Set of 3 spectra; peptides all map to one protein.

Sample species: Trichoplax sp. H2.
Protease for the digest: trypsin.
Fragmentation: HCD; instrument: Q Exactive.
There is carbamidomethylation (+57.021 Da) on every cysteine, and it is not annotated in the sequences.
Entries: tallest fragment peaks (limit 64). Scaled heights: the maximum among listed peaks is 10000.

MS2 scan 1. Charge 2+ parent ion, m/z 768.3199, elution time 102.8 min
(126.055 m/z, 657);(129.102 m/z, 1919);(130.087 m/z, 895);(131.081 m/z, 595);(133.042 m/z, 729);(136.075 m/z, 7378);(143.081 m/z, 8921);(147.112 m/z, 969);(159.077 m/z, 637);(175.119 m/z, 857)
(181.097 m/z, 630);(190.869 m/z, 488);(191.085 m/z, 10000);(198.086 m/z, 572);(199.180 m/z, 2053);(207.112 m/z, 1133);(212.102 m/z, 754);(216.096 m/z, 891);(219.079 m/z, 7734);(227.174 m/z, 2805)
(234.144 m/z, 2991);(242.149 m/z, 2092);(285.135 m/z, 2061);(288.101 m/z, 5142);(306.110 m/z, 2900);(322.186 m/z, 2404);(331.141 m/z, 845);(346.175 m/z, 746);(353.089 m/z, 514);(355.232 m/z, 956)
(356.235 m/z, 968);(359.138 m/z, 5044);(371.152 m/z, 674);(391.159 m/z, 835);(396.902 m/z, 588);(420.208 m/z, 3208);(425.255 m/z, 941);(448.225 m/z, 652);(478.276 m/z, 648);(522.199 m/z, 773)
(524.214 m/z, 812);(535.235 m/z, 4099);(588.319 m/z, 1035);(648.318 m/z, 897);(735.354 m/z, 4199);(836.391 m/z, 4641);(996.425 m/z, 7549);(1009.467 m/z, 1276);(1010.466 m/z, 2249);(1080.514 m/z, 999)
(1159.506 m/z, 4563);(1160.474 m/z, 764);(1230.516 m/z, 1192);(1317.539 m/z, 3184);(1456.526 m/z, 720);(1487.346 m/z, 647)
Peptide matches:
* SMSAYCTSIDGESK (firm)
What each peak is:
- y1-18, 129.102
- y1-17, 130.087
- SA-28 internal, 131.081
- imm C(cam), 133.042
- imm Y, 136.075
- y1, 147.112
- SA internal, 159.077
- a2, 191.085
- b2, 219.079
- y2, 234.144
- b3-18, 288.101
- b3, 306.110
- b4-18, 359.138
- y4, 420.208
- b5-18, 522.199
- y5, 535.235
- y6, 648.318
- y7, 735.354
- y8, 836.391
- y9, 996.425
- y11, 1230.516

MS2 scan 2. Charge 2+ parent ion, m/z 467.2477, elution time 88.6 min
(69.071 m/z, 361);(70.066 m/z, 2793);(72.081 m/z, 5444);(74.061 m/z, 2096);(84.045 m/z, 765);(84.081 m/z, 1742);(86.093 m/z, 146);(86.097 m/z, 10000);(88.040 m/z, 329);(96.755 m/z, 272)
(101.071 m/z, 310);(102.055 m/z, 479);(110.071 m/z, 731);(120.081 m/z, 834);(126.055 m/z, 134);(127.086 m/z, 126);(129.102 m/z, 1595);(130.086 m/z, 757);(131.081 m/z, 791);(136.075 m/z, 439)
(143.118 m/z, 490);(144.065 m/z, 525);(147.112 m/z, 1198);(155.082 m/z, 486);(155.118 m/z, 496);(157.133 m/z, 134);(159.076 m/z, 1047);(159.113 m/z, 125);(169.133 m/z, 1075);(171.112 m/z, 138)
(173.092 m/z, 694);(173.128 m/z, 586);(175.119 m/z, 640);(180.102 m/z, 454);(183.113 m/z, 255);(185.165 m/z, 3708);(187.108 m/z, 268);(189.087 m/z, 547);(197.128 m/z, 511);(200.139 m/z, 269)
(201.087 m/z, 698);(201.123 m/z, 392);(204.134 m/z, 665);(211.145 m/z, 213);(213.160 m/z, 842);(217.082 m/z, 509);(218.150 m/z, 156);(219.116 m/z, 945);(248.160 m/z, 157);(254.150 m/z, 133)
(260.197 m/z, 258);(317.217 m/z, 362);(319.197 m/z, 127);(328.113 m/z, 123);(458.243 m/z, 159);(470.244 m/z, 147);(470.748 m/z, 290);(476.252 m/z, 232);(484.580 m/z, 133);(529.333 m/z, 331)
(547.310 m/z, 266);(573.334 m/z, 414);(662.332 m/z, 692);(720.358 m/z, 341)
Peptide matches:
* TGLDTEIGK (firm)
What each peak is:
- a1, 74.061
- imm E-18, 84.045
- imm K-17, 84.081
- imm L/I, 86.097
- imm D, 88.040
- imm E, 102.055
- y1-18, 129.102
- y1-17, 130.086
- a2, 131.081
- y1, 147.112
- b2, 159.076
- y2-17, 187.108
- y2, 204.134
- b3-18, 254.150
- y3, 317.217
- precursor-18^2, 458.243
- y5, 547.310
- y6, 662.332

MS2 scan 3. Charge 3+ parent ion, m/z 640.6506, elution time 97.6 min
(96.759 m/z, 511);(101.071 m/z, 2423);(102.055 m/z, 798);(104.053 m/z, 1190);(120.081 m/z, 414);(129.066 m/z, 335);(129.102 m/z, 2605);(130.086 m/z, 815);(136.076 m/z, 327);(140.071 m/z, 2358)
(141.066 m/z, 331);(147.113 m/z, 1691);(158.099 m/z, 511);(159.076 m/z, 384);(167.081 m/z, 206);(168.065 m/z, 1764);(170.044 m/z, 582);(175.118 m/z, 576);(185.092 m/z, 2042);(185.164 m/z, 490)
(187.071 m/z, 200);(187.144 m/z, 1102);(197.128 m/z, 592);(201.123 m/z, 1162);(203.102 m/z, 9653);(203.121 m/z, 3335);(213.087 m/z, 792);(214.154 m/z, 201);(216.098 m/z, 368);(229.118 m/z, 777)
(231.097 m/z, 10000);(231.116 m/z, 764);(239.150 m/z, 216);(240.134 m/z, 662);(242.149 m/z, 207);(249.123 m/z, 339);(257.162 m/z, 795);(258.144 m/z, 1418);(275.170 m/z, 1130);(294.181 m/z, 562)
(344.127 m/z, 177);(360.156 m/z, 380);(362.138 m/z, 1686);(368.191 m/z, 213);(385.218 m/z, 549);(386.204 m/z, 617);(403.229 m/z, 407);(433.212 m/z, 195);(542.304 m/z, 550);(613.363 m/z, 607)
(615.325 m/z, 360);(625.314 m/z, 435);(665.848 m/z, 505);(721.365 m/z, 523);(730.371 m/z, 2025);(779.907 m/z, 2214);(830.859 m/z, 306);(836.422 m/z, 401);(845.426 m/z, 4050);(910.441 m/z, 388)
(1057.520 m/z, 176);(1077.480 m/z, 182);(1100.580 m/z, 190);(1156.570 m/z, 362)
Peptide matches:
* TEMVETETERTPLQQK (firm)
What each peak is:
- imm Q, 101.071
- imm E, 102.055
- imm M, 104.053
- y1-18, 129.102
- y1-17, 130.086
- y1, 147.113
- VE-28 internal, 201.123
- a2, 203.102
- MV-28 internal, 203.121
- b2-18, 213.087
- LQ-28 internal, 214.154
- VE internal, 229.118
- b2, 231.097
- MV internal, 231.116
- LQ internal, 242.149
- y2-18, 257.162
- y2-17, 258.144
- y2, 275.170
- b3-18, 344.127
- EMV internal, 360.156
- b3, 362.138
- y3-18, 385.218
- y3-17, 386.204
- y3, 403.229
- y5, 613.363
- y10^2, 615.325
- y11^2, 665.848
- y12-18^2, 721.365
- y12^2, 730.371
- y13^2, 779.907
- y14-18^2, 836.422
- y14^2, 845.426

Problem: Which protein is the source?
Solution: Calcium-transporting ATPase (TRIADDRAFT_28963, B3S4L8, Trichoplax adhaerens).

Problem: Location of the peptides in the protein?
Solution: TGLDTEIGK (226-234), TEMVETETERTPLQQK (237-252), SMSAYCTSIDGESK (494-507).

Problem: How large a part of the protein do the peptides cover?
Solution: Together they cover 39 out of 994 residues (4%).